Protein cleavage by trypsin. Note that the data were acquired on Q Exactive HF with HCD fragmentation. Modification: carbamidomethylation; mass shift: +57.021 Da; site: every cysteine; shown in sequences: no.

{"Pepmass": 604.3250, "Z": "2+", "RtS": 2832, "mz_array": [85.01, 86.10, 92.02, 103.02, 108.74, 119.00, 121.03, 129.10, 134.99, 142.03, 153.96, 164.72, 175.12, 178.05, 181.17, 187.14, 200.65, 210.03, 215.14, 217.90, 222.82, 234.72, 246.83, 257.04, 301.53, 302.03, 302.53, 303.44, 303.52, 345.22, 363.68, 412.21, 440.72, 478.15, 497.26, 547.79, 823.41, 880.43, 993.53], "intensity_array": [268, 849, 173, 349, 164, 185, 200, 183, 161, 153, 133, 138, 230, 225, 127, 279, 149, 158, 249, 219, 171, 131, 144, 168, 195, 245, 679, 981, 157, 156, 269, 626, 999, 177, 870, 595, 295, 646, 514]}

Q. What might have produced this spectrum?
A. ITLGPHEDVAR (very high)

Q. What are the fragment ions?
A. 175.12 -> y1 | 345.22 -> y3 | 363.68 -> y6++ | 823.41 -> y7 | 412.21 -> y7++ | 880.43 -> y8 | 440.72 -> y8++ | 993.53 -> y9 | 497.26 -> y9++ | 547.79 -> y10++ | 215.14 -> b2 | 187.14 -> a2 | 86.10 -> immonium L/I

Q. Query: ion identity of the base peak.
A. m/z 440.72 is y8++: the last 8 residues (GPHEDVAR), charge 2+.